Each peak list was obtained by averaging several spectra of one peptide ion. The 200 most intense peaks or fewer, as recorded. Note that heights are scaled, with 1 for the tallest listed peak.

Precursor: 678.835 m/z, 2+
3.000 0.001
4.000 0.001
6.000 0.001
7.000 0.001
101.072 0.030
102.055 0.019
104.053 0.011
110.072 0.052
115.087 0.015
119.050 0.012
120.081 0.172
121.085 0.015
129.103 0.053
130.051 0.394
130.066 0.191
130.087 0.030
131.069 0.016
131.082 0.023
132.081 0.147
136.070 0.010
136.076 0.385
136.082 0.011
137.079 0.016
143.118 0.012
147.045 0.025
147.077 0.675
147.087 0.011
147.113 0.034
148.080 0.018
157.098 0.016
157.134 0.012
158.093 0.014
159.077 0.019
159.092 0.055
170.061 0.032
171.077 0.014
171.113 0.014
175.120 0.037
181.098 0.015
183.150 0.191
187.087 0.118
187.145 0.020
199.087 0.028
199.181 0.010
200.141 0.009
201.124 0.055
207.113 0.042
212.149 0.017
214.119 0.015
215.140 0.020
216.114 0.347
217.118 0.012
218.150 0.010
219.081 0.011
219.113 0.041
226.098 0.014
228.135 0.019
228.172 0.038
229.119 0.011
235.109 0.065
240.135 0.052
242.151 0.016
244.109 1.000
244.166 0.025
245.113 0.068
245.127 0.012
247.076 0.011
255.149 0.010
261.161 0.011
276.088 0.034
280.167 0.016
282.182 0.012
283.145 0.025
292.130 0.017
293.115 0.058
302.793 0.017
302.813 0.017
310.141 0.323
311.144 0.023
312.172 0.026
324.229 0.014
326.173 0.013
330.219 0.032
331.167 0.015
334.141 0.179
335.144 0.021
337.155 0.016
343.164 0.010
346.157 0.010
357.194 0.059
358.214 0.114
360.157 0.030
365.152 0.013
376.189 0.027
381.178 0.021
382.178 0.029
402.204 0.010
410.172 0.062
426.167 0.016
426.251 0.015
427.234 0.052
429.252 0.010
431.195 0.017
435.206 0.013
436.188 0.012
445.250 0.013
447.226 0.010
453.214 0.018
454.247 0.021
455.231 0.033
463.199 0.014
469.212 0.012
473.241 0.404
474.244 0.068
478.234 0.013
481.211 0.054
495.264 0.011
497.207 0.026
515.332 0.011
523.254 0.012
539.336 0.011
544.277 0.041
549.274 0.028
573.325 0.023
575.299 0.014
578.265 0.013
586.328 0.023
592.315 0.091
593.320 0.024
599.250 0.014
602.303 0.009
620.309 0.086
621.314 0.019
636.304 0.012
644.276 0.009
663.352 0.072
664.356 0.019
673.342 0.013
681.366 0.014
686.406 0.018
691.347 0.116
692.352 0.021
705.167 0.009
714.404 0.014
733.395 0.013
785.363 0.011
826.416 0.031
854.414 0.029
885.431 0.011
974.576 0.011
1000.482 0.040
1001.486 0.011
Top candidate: GWLPLFDFAYQ, 0.99
Modified residues: none | Formula: C69H89N13O16 | Share of listed intensity explained: 66% | Bonds covered: 7 of 10 | From protein: Aspartate aminotransferase (aspC, P00509) | Location: 205-215 | Order not fixed by the main ion series: G1-W2, L5-F6, D7-F8
Assignments:
| m/z | ion |
|---|---|
| 101.072 | immonium Q |
| 120.081 | immonium F |
| 121.085 | immonium F+i |
| 130.051 | y1-NH3 |
| 136.076 | immonium Y |
| 137.079 | immonium Y+i |
| 147.077 | y1 |
| 148.080 | y1+i |
| 159.092 | immonium W |
| 207.113 | int AY-CO |
| 216.114 | a2 |
| 217.118 | a2+i |
| 219.113 | int FA |
| 226.098 | b2-H2O |
| 235.109 | int AY |
| 244.109 | b2 |
| 245.113 | b2+i |
| 261.161 | int LF |
| 292.130 | y2-H2O |
| 293.115 | y2-NH3 |
| 310.141 | y2 |
| 311.144 | y2+i |
| 324.229 | int LPL |
| 334.141 | int DFA |
| 335.144 | int DFA+i |
| 357.194 | b3 |
| 358.214 | int PLF |
| 376.189 | int LFD |
| 381.178 | y3 |
| 382.178 | int FAY |
| 410.172 | int FDF |
| 426.251 | a4 |
| 454.247 | b4 |
| 473.241 | int PLFD |
| 474.244 | int PLFD+i |
| 481.211 | int FDFA |
| 497.207 | int DFAY |
| 523.254 | int LFDF |
| 620.309 | int PLFDF |
| 621.314 | int PLFDF+i |
| 686.406 | a6 |
| 691.347 | int PLFDFA |
| 692.352 | int PLFDFA+i |
| 714.404 | b6 |
| 1000.482 | y8 |
| 1001.486 | y8+i |

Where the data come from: organism=Escherichia coli. Fragmentation: HCD.